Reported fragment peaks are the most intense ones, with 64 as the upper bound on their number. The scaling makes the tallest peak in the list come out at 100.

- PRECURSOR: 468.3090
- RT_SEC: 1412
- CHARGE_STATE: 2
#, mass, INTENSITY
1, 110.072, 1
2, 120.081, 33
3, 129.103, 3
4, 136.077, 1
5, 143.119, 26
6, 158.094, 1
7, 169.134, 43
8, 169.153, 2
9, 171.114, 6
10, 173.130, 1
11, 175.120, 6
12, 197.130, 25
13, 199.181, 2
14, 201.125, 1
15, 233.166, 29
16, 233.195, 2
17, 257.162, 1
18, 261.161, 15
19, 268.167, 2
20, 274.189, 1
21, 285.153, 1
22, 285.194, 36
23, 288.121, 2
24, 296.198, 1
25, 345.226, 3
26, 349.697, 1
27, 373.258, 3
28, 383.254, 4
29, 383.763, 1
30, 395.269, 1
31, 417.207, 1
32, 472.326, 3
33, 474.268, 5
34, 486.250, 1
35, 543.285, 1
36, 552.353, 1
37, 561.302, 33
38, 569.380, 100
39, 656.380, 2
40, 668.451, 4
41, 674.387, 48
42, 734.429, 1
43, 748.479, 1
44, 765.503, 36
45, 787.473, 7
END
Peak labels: a2 at 143.119, y1-17 at 158.094, int. PV-28 at 169.134, b2 at 171.114, y1 at 175.120, int. PV at 197.130, y2-17 at 257.162, b3 at 268.167, y2 at 274.189, y5^2 at 285.194, int. VPV at 296.198, y3 at 373.258, y7^2 at 383.254, int. VPVV at 395.269, y4 at 472.326, y5-17 at 552.353, y5 at 569.380, y6 at 668.451, y7-17 at 748.479, y7 at 765.503
Peptide: GIPVPVVVR
Est. probability: 99%
Elemental formula: C44H78N12O10
Theoretical neutral mass: 934.5964 Da
Precursor error: +7.5 ppm
Backbone bonds with an ion: 7 of 8
Protein match: Succinate--CoA ligase [ADP-forming] subunit beta (sucC, A0A8S0WFY4)
Position in protein: 326-334
Species: Acididesulfobacillus acetoxydans
Precursor neutral mass: 934.603 Da
Order not shown by the fragments: G1-I2
Probable second peptide in the scan: FLISEAVR (2+, m/z 467.77): b2 at 261.161, y3 at 345.226, y4 at 474.268, y5 at 561.302, y6 at 674.387, y7 at 787.473

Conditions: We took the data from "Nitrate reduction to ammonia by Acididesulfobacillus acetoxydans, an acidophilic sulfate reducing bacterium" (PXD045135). The sample originates from Acididesulfobacillus acetoxydans. Recorded for this sample: strain: DSM 29876; material: cells; medium: anoxic basal medium with glycerol and yeast extract; time: mid-exponential phase; treatment: sulfate as electron acceptor (20 mM sulfate). Proteins were digested with trypsin. Fragment spectra were generated by HCD and measured on Orbitrap Exploris 480.